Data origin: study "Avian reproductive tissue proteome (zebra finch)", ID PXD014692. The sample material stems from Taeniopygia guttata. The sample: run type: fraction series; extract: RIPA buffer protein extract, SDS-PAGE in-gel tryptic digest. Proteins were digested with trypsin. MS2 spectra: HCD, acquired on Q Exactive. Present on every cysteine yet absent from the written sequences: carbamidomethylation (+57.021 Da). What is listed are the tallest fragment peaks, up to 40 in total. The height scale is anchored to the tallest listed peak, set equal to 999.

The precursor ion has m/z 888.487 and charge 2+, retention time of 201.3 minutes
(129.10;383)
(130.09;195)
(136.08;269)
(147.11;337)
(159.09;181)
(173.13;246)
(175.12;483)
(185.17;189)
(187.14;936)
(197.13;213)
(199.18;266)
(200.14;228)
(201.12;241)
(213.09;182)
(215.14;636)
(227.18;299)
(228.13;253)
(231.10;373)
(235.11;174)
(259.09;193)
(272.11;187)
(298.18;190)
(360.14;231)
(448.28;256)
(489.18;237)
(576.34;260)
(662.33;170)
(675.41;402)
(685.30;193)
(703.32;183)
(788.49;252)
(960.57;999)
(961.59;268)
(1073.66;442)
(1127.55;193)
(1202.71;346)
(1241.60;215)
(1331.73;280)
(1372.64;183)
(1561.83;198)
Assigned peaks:
147.11 y1 +K
448.28 y4 +STL
576.34 y5 +Q
675.41 y6 +V
788.49 y7 +I
960.57 y9 +AT
1073.66 y10 +I
1202.71 y11 +E
1331.73 y12 +E
1561.83 y14 +TE
215.14 b2 +TL
703.32 b6
129.10 y1-H2O
130.09 y1-NH3
197.13 b2-H2O
298.18 b3-H2O
685.30 b6-H2O
187.14 a2
200.14 int(VQ-CO)
213.09 int(TE-H2O)
228.13 int(VQ)
231.10 int(TE)
259.09 int(EE)
360.14 int(TEE)
489.18 int(TEEE)
Proposed peptides:
- TLTEEEIATIVQSTLK (high, 99%)
Molecular formula: C77H134N18O29; Bond coverage: 10 of 15; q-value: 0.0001; Species: Taeniopygia guttata; Measured neutral mass: 1774.959 Da; Order not fixed by the main ion series: T1-L2, T3-E4, A8-T9, S13-L15